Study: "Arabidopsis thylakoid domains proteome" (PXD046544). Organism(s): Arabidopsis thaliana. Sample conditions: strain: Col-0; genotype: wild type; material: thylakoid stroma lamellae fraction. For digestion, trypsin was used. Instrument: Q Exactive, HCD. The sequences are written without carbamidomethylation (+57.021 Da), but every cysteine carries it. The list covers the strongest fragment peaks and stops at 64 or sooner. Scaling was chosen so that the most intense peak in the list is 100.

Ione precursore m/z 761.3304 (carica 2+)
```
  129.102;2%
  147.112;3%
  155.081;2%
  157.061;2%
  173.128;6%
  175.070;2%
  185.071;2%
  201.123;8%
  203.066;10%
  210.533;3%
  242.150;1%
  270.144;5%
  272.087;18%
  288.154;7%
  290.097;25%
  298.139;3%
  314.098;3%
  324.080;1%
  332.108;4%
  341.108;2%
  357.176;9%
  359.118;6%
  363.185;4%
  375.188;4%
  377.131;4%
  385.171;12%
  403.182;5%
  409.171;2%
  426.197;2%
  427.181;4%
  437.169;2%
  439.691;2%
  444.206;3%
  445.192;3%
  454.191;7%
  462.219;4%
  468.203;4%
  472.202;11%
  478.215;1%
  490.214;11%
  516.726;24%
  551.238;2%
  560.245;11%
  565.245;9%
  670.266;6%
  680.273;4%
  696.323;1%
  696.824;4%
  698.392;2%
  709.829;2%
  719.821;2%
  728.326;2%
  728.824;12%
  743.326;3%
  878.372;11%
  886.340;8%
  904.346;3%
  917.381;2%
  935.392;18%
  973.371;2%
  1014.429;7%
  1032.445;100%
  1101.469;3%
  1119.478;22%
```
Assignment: SDSLSPGPTDSDTDK
Assignment confidence: 99%
Mods: none
Molecular formula: C60H96N16O30
Monoisotopic mass: 1520.6478 Da
Precursor error: -1.0 ppm
Cleavages seen: 11 of 14
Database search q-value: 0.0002
Explained peaks:
* 129.102 = y_1-18
* 147.112 = y_1
* 155.081 = internal-PG
* 173.128 = internal-SL-28
* 175.070 = a_2
* 201.123 = internal-SL
* 203.066 = b_2
* 270.144 = internal-SLS-18
* 272.087 = b_3-18
* 288.154 = internal-SLS
* 290.097 = b_3
* 314.098 = internal-DTD-18
* 332.108 = internal-DTD
* 363.185 = y_3
* 375.188 = a_4
* 385.171 = b_4-18
* 403.182 = b_4
* 439.691 = y_8^2+
* 462.219 = a_5
* 468.203 = y_9^2+
* 472.202 = b_5-18
* 478.215 = y_4
* 490.214 = b_5
* 516.726 = y_10^2+
* 551.238 = y_11-18^2+
* 560.245 = y_11^2+
* 565.245 = y_5
* 680.273 = y_6
* 878.372 = y_8
* 917.381 = y_9-18
* 935.392 = y_9
* 1014.429 = y_10-18
* 1032.445 = y_10
* 1101.469 = y_11-18
* 1119.478 = y_11